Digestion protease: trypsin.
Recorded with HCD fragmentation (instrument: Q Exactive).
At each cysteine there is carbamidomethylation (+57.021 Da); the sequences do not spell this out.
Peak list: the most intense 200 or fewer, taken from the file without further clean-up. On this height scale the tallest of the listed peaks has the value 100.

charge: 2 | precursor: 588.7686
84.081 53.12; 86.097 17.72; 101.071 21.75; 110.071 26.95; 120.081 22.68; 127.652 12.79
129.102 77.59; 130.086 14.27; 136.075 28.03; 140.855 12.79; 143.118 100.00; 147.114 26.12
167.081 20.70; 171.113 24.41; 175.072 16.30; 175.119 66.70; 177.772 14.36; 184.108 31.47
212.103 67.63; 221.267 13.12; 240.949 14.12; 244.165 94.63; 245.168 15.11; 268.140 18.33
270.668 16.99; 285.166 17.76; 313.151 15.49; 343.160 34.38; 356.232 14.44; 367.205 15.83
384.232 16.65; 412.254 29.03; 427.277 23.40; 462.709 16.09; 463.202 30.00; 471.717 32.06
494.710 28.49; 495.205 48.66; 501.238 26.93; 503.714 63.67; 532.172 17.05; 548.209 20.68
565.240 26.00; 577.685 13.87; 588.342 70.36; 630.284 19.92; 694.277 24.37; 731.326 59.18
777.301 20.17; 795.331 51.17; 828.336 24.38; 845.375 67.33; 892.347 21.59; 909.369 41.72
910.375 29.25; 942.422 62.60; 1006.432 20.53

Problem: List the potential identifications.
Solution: AVPNTEQM(ox)DR
Reliability: 99%

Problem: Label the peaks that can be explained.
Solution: Q immonium 101.071, a2 143.118, b2 171.113, y1 175.119, int PNT 313.151, y8-CH4SO 2+ 471.717, y8-H2O 2+ 494.710, y8-NH3 2+ 495.205, y4-CH4SO 501.238, y8 2+ 503.714, y4-NH3 548.209, y4 565.240, y5-CH4SO 630.284, y5 694.277, y6 795.331, y7-CH4SO 845.375, y7-NH3 892.347, y7 909.369, y7 isotope 910.375, y8-CH4SO 942.422, y8 1006.432